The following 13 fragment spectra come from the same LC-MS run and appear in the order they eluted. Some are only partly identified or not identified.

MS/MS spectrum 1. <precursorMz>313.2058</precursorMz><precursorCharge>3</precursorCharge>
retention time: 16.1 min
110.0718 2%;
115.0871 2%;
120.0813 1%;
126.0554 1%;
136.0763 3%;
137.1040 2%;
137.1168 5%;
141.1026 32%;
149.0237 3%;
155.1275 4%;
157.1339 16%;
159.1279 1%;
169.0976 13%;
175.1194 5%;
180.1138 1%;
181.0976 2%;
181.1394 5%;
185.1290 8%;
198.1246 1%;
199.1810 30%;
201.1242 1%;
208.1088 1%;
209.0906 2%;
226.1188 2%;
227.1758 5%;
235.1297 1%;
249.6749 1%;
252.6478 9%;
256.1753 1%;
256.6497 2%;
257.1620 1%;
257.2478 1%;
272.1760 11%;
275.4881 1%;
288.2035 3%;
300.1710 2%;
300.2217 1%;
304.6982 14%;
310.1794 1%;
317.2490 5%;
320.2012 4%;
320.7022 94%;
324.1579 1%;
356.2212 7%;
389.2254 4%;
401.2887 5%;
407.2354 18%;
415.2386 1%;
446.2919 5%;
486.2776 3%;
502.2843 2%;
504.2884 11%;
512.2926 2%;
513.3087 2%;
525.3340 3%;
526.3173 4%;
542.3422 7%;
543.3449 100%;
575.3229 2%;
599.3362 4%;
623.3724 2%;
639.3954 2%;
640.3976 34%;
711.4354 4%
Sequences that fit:
  LLAGAVKHK via the M+1 peak (prob. 0.30)
  other (prob. 0.70)
Precursor neutral mass: 936.596 Da (M+1 peak)
Fragment ions:
110.0718 imm. H
198.1246 y3-NH3++
199.1810 a2+
227.1758 b2+
256.1753 y4++
320.2012 y6++
320.7022 y6++ isotope
639.3954 y6+
640.3976 y6+ isotope

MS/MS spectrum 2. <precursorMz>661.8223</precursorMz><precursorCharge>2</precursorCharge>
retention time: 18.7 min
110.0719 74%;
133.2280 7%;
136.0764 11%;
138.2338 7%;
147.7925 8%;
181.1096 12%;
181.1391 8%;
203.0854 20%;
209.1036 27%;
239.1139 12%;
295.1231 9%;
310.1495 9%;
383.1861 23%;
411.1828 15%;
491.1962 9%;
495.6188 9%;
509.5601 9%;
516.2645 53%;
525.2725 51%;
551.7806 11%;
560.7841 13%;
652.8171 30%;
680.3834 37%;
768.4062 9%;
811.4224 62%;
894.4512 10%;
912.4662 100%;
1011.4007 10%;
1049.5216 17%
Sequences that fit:
  MAAHTMGNATVGR(+6.02) (prob. 0.99)
PTMs: a heavy SILAC label on R13; Bonds covered: 6 of 12; Taxon: Homo sapiens; Precursor neutral mass: 1321.630 Da
Fragment ions:
110.0719 imm. H
181.1096 int AH-CO
181.1391 y1+
203.0854 b2+
209.1036 int AH
239.1139 int HT
310.1495 int AHT
383.1861 a4+
411.1828 b4+
516.2645 y10-H2O++
525.2725 y10++
551.7806 y11-H2O++
560.7841 y11++
652.8171 precursor-H2O++
680.3834 y7+
811.4224 y8+
894.4512 y9-H2O+
912.4662 y9+
1049.5216 y10+

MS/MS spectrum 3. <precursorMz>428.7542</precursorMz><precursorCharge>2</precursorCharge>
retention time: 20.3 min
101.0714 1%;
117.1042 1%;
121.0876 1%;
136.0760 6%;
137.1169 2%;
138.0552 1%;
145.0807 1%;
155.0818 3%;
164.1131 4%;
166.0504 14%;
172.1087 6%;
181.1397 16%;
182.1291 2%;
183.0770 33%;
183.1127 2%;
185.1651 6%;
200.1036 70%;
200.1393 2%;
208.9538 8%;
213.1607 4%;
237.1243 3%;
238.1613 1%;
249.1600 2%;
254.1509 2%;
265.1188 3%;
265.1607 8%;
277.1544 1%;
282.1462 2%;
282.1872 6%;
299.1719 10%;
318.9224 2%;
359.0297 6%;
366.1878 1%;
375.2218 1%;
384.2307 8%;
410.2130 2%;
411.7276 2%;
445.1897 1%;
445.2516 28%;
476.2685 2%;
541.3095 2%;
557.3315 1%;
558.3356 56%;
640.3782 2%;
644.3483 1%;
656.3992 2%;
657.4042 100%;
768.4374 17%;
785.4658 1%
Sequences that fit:
  AQVIYTR(+6.02) (prob. 0.99)
PTMs: a heavy SILAC label on R7; Bonds covered: 6 of 6; Taxon: Homo sapiens; Precursor neutral mass: 855.494 Da
Fragment ions:
101.0714 imm. Q
136.0760 imm. Y
164.1131 y1-NH3+
172.1087 a2+
181.1397 y1+
183.0770 b2-NH3+
185.1651 int VI-CO
200.1036 b2+
213.1607 int VI
237.1243 int YT-CO
249.1600 int IY-CO
265.1188 int YT
265.1607 y2-NH3+
277.1544 int IY
282.1462 b3-NH3+
282.1872 y2+
299.1719 b3+
384.2307 y6-H2O++
445.2516 y3+
541.3095 y4-NH3+
558.3356 y4+
640.3782 y5-NH3+
657.4042 y5+
768.4374 y6-NH3+
785.4658 y6+

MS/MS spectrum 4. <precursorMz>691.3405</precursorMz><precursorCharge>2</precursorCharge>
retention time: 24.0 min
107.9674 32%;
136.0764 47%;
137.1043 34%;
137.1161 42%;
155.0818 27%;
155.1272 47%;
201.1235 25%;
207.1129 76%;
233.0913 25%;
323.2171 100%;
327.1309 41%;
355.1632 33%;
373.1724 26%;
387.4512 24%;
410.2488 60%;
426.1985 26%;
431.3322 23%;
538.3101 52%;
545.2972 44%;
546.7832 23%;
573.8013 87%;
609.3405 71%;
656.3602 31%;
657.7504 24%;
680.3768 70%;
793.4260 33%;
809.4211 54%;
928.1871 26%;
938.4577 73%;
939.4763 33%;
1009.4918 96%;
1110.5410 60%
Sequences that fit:
  GDVTAEEAAGASPAK(+8.01) (prob. 0.99)
PTMs: a heavy SILAC label on K15; Bonds covered: 10 of 14; Taxon: Homo sapiens; Precursor neutral mass: 1380.666 Da
Fragment ions:
137.1161 y1-H2O+
155.1272 y1+
201.1235 int VT
323.2171 y3+
355.1632 b4-H2O+
373.1724 b4+
410.2488 y4+
426.1985 b5-H2O+
538.3101 y6+
546.7832 y12-H2O++
609.3405 y7+
680.3768 y8+
809.4211 y9+
938.4577 y10+
1009.4918 y11+
1110.5410 y12+

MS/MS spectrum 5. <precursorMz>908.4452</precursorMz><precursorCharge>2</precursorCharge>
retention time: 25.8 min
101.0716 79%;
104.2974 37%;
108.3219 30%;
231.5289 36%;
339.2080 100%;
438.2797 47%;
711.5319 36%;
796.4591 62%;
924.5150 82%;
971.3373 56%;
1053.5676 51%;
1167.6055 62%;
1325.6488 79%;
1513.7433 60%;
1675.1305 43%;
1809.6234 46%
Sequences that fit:
  SSQTSGTNEQSSAIVSAR(+6.02) (prob. 0.90)
PTMs: a heavy SILAC label on R18; Bonds covered: 8 of 17; Taxon: Homo sapiens; Precursor neutral mass: 1814.876 Da
Fragment ions:
101.0716 imm. Q
339.2080 y3+
438.2797 y4+
796.4591 y8+
924.5150 y9+
1053.5676 y10+
1167.6055 y11+
1325.6488 y13+
1513.7433 y15+

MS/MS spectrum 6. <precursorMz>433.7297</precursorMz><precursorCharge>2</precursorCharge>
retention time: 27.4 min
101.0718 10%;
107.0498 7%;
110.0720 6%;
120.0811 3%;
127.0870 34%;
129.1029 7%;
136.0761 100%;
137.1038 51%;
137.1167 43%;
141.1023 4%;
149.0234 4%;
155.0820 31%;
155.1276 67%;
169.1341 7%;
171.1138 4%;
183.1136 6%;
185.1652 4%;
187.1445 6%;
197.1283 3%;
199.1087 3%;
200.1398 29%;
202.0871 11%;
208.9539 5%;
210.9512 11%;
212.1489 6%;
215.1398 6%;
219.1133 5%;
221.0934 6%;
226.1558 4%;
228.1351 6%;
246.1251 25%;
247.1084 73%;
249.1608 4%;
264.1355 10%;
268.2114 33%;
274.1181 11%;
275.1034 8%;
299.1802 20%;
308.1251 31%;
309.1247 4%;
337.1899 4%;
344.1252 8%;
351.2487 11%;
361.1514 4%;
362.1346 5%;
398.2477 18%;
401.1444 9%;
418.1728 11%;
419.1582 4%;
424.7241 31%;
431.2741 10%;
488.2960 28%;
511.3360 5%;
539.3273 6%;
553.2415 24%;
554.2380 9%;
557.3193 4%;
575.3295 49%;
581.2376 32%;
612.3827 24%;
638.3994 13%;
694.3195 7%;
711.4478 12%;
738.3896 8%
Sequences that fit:
  QYSGYLK(+8.01) (prob. 0.99)
PTMs: a heavy SILAC label on K7; Bonds covered: 6 of 6; Taxon: Homo sapiens; Precursor neutral mass: 865.445 Da
Fragment ions:
101.0718 a1+
136.0761 imm. Y
137.1167 y1-H2O+
155.1276 y1+
221.0934 int GY
264.1355 a2+
268.2114 y2+
274.1181 b2-H2O+
275.1034 b2-NH3+
308.1251 int YSG
361.1514 b3-H2O+
362.1346 b3-NH3+
418.1728 b4-H2O+
419.1582 b4-NH3+
424.7241 precursor-H2O++
431.2741 y3+
488.2960 y4+
557.3193 y5-H2O+
575.3295 y5+
581.2376 b5-H2O+
694.3195 b6-H2O+
738.3896 y6+

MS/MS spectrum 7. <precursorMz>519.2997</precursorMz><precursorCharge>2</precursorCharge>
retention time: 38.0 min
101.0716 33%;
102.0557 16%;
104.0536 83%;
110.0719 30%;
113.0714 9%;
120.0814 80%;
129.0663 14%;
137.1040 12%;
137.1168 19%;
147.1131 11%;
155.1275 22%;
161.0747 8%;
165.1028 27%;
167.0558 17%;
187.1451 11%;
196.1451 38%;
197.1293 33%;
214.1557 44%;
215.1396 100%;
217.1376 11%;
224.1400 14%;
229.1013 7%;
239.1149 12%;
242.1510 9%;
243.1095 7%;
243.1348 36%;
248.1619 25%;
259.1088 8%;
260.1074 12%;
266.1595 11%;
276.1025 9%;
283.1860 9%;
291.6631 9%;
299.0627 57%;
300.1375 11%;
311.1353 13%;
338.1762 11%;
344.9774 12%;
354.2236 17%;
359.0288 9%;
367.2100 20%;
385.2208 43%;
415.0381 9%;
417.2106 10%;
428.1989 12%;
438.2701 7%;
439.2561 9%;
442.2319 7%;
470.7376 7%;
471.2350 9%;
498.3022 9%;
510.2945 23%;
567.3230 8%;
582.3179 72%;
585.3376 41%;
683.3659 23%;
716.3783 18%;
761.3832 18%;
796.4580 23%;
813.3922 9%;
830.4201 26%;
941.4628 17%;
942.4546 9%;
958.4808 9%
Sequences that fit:
  QILTPMAQK(+8.01) (prob. 0.99)
PTMs: a heavy SILAC label on K9; Bonds covered: 7 of 8; Taxon: Homo sapiens; Precursor neutral mass: 1036.585 Da
Fragment ions:
101.0716 a1+
104.0536 imm. M
137.1168 y1-H2O+
155.1275 y1+
214.1557 a2+
224.1400 b2-H2O+
242.1510 b2+
243.1348 y4++
266.1595 y2-NH3+
283.1860 y2+
291.6631 y5++
300.1375 int PMA
354.2236 y3+
428.1989 int PMAQ
438.2701 b4-H2O+
439.2561 b4-NH3+
510.2945 precursor-H2O++
582.3179 y5+
683.3659 y6+
796.4580 y7+

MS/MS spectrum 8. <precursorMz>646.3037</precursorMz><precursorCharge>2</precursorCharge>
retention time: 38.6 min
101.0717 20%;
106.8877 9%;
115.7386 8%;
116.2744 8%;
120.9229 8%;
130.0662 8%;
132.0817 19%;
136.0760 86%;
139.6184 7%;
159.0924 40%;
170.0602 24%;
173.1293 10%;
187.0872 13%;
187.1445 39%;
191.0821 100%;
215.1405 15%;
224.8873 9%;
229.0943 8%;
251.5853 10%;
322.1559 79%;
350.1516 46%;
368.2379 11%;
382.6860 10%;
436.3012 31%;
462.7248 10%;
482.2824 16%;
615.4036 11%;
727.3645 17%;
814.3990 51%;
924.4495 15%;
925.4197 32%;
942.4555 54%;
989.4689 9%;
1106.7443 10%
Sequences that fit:
  YWQSNMNNVK(+8.01) (prob. 0.99)
PTMs: a heavy SILAC label on K10; Bonds covered: 5 of 9; Taxon: Homo sapiens; Precursor neutral mass: 1290.593 Da
Fragment ions:
101.0717 imm. Q
136.0760 imm. Y
159.0924 imm. W
229.0943 int NN
322.1559 a2+
350.1516 b2+
368.2379 y3+
462.7248 y8-H2O++
482.2824 y4+
727.3645 y6+
814.3990 y7+
924.4495 y8-H2O+
942.4555 y8+

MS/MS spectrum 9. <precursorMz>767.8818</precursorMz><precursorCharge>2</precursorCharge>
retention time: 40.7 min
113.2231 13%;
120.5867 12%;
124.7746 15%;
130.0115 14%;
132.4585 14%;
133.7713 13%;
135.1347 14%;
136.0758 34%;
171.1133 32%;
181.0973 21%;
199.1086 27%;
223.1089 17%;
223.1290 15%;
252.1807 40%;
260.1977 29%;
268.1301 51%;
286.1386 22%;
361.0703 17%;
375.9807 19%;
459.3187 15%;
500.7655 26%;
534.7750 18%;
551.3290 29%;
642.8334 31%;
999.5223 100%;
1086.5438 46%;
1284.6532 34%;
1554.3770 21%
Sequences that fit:
  YSPTSPTYSPTTPK(+8.01) (prob. 0.90)
PTMs: a heavy SILAC label on K14; Bonds covered: 5 of 13; Taxon: Homo sapiens; Precursor neutral mass: 1533.749 Da
Fragment ions:
136.0758 imm. Y
171.1133 int PT-CO
181.0973 int PT-H2O
199.1086 int PT
223.1089 a2+
252.1807 y2+
268.1301 int SPT-H2O
286.1386 int SPT
534.7750 y10-H2O++
551.3290 y5+
642.8334 y12++
999.5223 y9+
1086.5438 y10+
1284.6532 y12+

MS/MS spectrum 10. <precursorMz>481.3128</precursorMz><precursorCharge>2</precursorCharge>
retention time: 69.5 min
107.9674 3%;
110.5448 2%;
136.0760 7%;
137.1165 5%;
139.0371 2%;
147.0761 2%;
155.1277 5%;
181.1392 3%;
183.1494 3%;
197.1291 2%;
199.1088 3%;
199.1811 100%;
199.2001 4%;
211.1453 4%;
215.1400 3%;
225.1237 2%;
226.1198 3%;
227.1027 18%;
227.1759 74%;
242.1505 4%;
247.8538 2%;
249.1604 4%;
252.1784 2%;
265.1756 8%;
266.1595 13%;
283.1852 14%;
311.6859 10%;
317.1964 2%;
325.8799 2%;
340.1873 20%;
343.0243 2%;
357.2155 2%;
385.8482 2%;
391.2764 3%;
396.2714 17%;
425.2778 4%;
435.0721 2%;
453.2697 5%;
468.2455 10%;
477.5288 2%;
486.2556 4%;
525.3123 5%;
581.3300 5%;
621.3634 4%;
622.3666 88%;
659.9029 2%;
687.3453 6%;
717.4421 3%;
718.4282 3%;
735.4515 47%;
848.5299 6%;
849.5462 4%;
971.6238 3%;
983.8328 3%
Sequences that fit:
  IIIPEIQK(+8.01) (prob. 0.99)
PTMs: a heavy SILAC label on K8; Bonds covered: 7 of 7; Taxon: Homo sapiens; Precursor neutral mass: 960.611 Da
Fragment ions:
137.1165 y1-H2O+
155.1277 y1+
183.1494 int IP-CO
199.1088 int PE-CO
199.1811 a2+
211.1453 int IP
227.1027 int PE
227.1759 b2+
242.1505 int IQ
265.1756 y2-H2O+
266.1595 y2-NH3+
283.1852 y2+
311.6859 y5++
340.1873 int IPE
396.2714 y3+
453.2697 int IIPE
468.2455 int PEIQ
525.3123 y4+
622.3666 y5+
717.4421 y6-H2O+
718.4282 y6-NH3+
735.4515 y6+
848.5299 y7+

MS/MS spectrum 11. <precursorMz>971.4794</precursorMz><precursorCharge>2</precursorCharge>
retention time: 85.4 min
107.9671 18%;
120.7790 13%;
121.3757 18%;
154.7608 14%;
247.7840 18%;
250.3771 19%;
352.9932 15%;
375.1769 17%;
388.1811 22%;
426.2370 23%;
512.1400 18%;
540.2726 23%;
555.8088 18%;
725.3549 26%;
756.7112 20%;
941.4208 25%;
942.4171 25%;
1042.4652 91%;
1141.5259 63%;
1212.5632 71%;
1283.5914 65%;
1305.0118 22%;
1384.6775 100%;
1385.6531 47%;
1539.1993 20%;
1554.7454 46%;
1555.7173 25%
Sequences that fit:
  GSSGVGLTAAVTTDQETGER(+6.02) (prob. 0.90)
PTMs: a heavy SILAC label on R20; Bonds covered: 8 of 19; Taxon: Homo sapiens; Precursor neutral mass: 1940.944 Da
Fragment ions:
388.1811 b5+
540.2726 b7-H2O+
725.3549 y6+
941.4208 y8+
942.4171 y8+ isotope
1042.4652 y9+
1141.5259 y10+
1212.5632 y11+
1283.5914 y12+
1384.6775 y13+
1554.7454 y15+

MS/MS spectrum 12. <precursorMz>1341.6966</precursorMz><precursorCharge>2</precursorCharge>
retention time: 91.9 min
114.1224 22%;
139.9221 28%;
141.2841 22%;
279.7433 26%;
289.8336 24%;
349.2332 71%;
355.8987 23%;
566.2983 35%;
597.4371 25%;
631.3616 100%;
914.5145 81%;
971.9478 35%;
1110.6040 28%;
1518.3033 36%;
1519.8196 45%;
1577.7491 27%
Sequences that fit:
  YDIPATAATATSPTPNPVPSVPANPPK(+8.01) (prob. 0.60)
  other (prob. 0.40)
Precursor neutral mass: 2681.379 Da
Fragment ions:
349.2332 y3+
631.3616 y6+
914.5145 y9+
1519.8196 y15+

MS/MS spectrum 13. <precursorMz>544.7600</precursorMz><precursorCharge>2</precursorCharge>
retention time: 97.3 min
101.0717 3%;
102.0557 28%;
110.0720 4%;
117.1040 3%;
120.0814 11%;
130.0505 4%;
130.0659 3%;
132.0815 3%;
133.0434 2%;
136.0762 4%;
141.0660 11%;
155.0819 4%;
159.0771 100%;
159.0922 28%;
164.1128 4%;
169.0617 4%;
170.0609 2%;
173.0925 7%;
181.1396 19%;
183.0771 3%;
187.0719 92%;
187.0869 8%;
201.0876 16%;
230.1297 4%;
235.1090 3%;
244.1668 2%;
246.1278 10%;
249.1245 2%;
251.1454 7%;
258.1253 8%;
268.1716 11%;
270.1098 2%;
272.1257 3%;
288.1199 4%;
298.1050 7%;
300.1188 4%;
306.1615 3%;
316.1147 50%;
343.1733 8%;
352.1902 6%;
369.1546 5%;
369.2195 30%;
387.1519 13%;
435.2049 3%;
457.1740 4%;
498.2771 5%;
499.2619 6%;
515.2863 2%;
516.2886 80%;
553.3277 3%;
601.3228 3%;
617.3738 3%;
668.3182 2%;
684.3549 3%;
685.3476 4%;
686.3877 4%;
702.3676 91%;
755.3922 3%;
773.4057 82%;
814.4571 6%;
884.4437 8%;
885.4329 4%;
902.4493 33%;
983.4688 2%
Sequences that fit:
  DAEAWFTSR(+6.02) (prob. 0.99)
PTMs: a heavy SILAC label on R9; Bonds covered: 7 of 8; Taxon: Homo sapiens; Precursor neutral mass: 1087.505 Da
Fragment ions:
102.0557 imm. E
120.0814 imm. F
159.0771 a2+
159.0922 imm. W
164.1128 y1-NH3+
169.0617 b2-H2O+
173.0925 int AE-CO
181.1396 y1+
183.0771 int AE-H2O
187.0719 b2+
201.0876 int AE
230.1297 int AW-CO
249.1245 int FT
251.1454 y2-NH3+
258.1253 int AW
268.1716 y2+
272.1257 int AEA
288.1199 a3+
298.1050 b3-H2O+
316.1147 b3+
343.1733 y5-NH3++
352.1902 y3-NH3+
369.2195 y3+
387.1519 b4+
435.2049 int WFT
498.2771 y4-H2O+
499.2619 y4-NH3+
516.2886 y4+
684.3549 y5-H2O+
685.3476 y5-NH3+
702.3676 y5+
755.3922 y6-H2O+
773.4057 y6+
884.4437 y7-H2O+
902.4493 y7+

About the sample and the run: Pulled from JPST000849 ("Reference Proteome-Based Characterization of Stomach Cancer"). In terms of species, the sample is from Homo sapiens. Gastric cancer cell lysates mixed with a heavy SILAC-labelled reference proteome, digested, peptides fractionated, and fractions analysed by LC-MS/MS on a Q Exactive. The sample: strain: MKN-74; material: cells; health: stomach cancer; fraction: fraction 7. Proteolytic enzyme: trypsin. The instrument was Q Exactive, and the fragmentation method was HCD.